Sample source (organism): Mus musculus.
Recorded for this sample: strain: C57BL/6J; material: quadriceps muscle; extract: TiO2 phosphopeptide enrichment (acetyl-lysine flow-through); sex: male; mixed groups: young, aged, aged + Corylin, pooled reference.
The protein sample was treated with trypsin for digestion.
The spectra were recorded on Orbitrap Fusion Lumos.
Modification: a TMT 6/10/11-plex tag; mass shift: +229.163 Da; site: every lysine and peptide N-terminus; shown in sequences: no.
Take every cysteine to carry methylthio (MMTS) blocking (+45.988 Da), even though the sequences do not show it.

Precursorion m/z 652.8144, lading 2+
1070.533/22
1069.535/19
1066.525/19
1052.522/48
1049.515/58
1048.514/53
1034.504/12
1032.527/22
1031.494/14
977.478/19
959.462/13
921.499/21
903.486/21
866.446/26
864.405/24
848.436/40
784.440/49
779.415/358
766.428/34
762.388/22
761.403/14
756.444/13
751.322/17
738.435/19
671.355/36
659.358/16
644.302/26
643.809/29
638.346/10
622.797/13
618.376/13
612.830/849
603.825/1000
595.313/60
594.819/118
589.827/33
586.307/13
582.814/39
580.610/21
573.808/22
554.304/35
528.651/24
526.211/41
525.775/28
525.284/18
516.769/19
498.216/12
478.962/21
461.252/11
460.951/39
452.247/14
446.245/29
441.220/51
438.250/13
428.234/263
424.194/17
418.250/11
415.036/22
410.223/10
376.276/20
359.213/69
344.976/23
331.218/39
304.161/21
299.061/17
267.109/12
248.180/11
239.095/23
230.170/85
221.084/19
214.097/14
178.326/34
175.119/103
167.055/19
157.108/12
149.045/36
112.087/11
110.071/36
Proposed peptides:
1. ES(+79.97)PQLHER | very strong
Molecular formula: C49[13C]4H87N15[15N]O20P
Monoisotopic mass: 1303.6125 Da
Precursor mass error: +1.4 ppm
Intensity explained: 54%
Bond coverage: 6 of 7
Marked peaks: 175.119: y1+, 304.161: y2+, 441.220: y3+, 554.304: y4+, 779.415: y6+, 359.213: b1+, 526.211: b2+, 751.322: b4+, 864.405: b5+, 157.108: y1-H2O+, 424.194: y3-NH3+, 761.403: y6-H2O+, 762.388: y6-NH3+, 848.436: y7-H3PO4+, 428.234: b2-H3PO4+, 525.284: b3-H3PO4+, 766.428: b5-H3PO4+, 903.486: b6-H3PO4+, 452.247: b6-H3PO4++, 1032.527: b7-H3PO4+, 516.769: b7-H3PO4++, 331.218: a1+, 498.216: a2+, 603.825: precursor-H3PO4++, 643.809: precursor-H2O++, 644.302: precursor-NH3++, 267.109: int HE, 110.071: Imm-H, 112.087: Imm-R-NH3, 230.170: tag ion